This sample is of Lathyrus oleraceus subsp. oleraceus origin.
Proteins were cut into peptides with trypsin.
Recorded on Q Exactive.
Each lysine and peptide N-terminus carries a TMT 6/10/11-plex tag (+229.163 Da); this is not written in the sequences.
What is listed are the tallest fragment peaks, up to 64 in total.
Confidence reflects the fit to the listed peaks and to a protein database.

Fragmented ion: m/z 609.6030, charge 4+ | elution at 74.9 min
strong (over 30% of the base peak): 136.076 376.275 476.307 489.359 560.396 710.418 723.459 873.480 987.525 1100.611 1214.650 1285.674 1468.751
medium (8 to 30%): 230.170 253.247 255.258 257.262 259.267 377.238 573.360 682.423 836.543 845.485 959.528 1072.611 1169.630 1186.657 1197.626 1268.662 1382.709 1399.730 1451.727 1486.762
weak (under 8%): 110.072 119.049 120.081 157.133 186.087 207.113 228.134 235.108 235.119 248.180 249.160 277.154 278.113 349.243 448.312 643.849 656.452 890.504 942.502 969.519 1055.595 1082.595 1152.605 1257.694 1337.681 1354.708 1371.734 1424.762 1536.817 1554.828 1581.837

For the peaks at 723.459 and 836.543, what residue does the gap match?
Subtraction gives 113.084, which matches the residue mass of leucine or isoleucine (L/I) (113.084).

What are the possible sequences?
FVPHYNLNANSIIYALK - 99%

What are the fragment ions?
y1 376.275
y2 489.359
y3 560.396
y4 723.459
y5 836.543
b1 377.238
b2 476.307
b3 573.360
b4 710.418
b5 873.480
b6 987.525
b7 1100.611
b8 1214.650
b10 1399.730
b11 1486.762
b6-H2O 969.519
b7-H2O 1082.595
b8-NH3 1197.626
b9-NH3 1268.662
b10-NH3 1382.709
b11-H2O 1468.751
b12-H2O 1581.837
a1 349.243
a2 448.312
a4 682.423
a5 845.485
a6 959.528
a7 1072.611
a8 1186.657
a10 1371.734
internal NA 186.087
internal YA-CO 207.113
internal NL 228.134
internal YA 235.108
internal PH 235.119
internal IY-CO 249.160
internal IY 277.154
internal YN 278.113
imm H 110.072
imm F 120.081
imm Y 136.076
whole tag 230.170

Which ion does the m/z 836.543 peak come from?
m/z 836.543 is labelled y5, which refers to the last 5 residues (IYALK), charge 1+.